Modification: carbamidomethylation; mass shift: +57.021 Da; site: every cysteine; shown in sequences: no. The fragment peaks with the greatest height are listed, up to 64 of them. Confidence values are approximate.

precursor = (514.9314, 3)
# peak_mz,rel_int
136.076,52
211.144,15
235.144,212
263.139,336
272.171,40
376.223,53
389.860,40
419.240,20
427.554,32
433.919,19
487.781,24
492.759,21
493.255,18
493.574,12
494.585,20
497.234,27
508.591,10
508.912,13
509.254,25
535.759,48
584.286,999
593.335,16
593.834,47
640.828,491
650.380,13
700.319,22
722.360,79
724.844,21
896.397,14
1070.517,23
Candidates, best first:
1. VYIPPEADKEEPR (90%)
Modified residues: none
Elemental formula: C69H107N17O23
Precursor error: -0.1 ppm
Cleavages seen: 5 of 12
Precursor neutral mass: 1541.772 Da
Residues whose order the peaks leave open: P5-E11, P12-R13
Fragment ions: y2 272.171, y9 1070.517, y9(2+) 535.759, y10(2+) 584.286, y10(3+) 389.860, y11(2+) 640.828, y11(3+) 427.554, y12(2+) 722.360, b2 263.139, b3 376.223, a2 235.144, p-NH3(3+) 509.254, int. IP 211.144, immonium Y 136.076

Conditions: Sample details: run type: standard. The experiment used HCD for fragmentation. Source: synthetic peptides.